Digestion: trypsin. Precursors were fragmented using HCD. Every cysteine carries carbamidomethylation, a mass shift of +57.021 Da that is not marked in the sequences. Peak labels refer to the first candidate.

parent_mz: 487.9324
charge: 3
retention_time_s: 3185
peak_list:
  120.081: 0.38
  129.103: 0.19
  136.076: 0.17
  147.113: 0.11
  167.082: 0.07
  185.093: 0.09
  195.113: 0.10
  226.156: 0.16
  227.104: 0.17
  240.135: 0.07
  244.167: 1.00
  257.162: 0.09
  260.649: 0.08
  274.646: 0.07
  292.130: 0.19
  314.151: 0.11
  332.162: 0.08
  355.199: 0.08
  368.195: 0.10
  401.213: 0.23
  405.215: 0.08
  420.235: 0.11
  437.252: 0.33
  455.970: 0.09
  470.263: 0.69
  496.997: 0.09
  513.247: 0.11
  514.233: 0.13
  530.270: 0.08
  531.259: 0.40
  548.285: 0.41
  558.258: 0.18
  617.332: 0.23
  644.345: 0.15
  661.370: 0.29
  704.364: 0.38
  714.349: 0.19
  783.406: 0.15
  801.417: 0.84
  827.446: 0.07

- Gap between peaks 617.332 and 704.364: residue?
  Delta = 87.032; match: serine (S) (residue mass 87.032).

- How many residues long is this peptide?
  12 residues in total.

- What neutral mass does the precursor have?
  1460.775 Da = 3 × (m/z − 1.00728).

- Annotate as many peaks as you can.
  y1 at 147.113; y2 at 244.167; y4 at 470.263; y5 at 617.332; y6 at 704.364; y7 at 801.417; y7++ at 401.213; b2 at 257.162; b4 at 548.285; b4++ at 274.646; b5 at 661.370; y1-H2O at 129.103; y2-H2O at 226.156; y3-H2O at 355.199; y7-H2O at 783.406; b2-NH3 at 240.135; b4-H2O at 530.270; b4-NH3 at 531.259; b5-NH3 at 644.345; b7-H2O at 827.446; int(PS-H2O) at 167.082; int(PS) at 185.093; int(PE) at 227.104; int(QY) at 292.130; int(PSF-H2O) at 314.151; int(PSF) at 332.162; int(YQL) at 405.215; int(PSFPE) at 558.258; imm(F) at 120.081; imm(Y) at 136.076

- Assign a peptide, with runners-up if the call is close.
  KQYQLPSFPEPK
ID confidence: confident

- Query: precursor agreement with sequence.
  The calculated value is m/z 487.9294, and the resulting error is +6.2 ppm.

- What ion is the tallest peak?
  The peak at m/z 244.167 comes from y2, that is, the last 2 residues (PK), charge 1+.